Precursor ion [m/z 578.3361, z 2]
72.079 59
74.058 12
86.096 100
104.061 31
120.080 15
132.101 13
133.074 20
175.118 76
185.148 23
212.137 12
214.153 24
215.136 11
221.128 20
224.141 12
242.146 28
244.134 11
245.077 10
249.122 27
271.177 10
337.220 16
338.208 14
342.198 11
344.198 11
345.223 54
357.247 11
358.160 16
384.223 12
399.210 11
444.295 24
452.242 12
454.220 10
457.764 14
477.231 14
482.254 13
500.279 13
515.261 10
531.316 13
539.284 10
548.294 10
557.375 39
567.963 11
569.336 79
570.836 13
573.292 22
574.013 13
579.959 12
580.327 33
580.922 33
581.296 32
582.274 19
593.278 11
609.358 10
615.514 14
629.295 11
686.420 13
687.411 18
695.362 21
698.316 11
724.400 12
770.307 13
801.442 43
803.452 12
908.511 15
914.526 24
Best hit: QLIDELVAVR
Reliability: very high
Calculated monoisotopic mass: 1154.6659 Da
Cleavages seen: 7 of 9
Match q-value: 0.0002
Organism: Pseudomonas putida
Stretches of unproven order: Q1-L2, A8-V9
Explained peaks: imm. L/I at 86.096 | precursor-H2O++ at 569.336 | y(1) at 175.118 | imm. V at 72.079 | y(3) at 345.223 | y(7) at 801.442 | y(5) at 557.375 | b(5)-H2O at 581.296 | b(2) at 242.146 | y(8) at 914.526 | y(4) at 444.295 | a(2) at 214.153 | b(6)-NH3 at 695.362 | b(5)-NH3 at 582.274 | b(3)-H2O at 337.220 | int IDE at 358.160 | y(8)++ at 457.764 | b(3)-NH3 at 338.208 | y(6) at 686.420 | b(2)-H2O at 224.141 | b(4)-H2O at 452.242 | int LID at 342.198 | int DE at 245.077

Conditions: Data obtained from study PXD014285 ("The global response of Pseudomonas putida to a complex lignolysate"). The sample comes from Pseudomonas putida KT2440. Cell pellet proteins extracted, quantified by BioRad DC assay, reduced, alkylated, trypsin digested; 20 ug peptides analysed on Agilent 1290 UHPLC coupled to 6550 iFunnel Q-TOF. Conditions of this sample: strain: KT2440; material: cell pellet; time: 10 hours. The peptides result from digestion with trypsin. Instrument = 6550 iFunnel Q-TOF LC/MS.